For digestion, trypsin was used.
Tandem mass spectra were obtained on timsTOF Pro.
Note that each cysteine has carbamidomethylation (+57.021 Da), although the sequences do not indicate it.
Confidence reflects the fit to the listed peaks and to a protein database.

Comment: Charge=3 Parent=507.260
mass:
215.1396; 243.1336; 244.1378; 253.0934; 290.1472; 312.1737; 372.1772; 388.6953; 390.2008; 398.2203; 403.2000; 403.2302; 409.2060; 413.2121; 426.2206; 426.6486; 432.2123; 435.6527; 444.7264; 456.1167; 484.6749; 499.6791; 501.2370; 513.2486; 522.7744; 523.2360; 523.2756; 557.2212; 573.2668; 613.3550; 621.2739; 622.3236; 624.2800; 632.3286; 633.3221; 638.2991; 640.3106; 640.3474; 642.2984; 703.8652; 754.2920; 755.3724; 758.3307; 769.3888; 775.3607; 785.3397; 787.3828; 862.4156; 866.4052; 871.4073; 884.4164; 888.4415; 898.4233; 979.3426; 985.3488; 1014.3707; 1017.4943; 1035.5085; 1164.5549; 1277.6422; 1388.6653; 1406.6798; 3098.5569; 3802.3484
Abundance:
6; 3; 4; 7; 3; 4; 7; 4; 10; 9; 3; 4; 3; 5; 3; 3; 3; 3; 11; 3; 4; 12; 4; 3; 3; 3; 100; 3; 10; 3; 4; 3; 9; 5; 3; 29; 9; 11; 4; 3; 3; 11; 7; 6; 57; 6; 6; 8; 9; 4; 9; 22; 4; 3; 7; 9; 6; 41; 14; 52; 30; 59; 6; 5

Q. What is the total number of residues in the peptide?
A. Peptide length = 12 residues.

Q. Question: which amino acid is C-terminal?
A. Arginine (R)

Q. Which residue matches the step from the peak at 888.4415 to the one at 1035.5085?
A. The spacing of 147.0670 matches phenylalanine (F), whose residue mass is 147.0684.

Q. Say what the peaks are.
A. {"y2": 312.1737, "y3": 426.2206, "y4": 523.2756, "y5": 638.2991, "y6": 775.3607, "y7": 888.4415, "y7^2": 444.7264, "y8": 1035.5085, "y9": 1164.5549, "y10": 1277.6422, "y11": 1406.6798, "b2": 243.1336, "b5": 632.3286, "y5-NH3": 621.2739, "y6-NH3": 758.3307, "y7-NH3": 871.4073, "y8-H2O": 1017.4943, "y11-H2O": 1388.6653, "a2": 215.1396, "internal HD": 253.0934, "internal ELE": 372.1772, "internal LEF": 390.2008, "internal FLH": 398.2203, "internal FLHD": 513.2486}

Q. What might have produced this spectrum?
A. IELEFLHDPNHR (very high)

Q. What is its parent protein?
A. Uncharacterized protein (JYZ213_LOCUS11605, A0A814AX90, Adineta steineri), residues 1849 to 1860; the same sequence is also encoded elsewhere (other genes: 9).

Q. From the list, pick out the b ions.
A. b2 and b5.

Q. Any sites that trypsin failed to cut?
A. Missed sites: 0.

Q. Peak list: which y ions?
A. y2, y3, y4, y5, y6, y7, y8, y9, y10 and y11.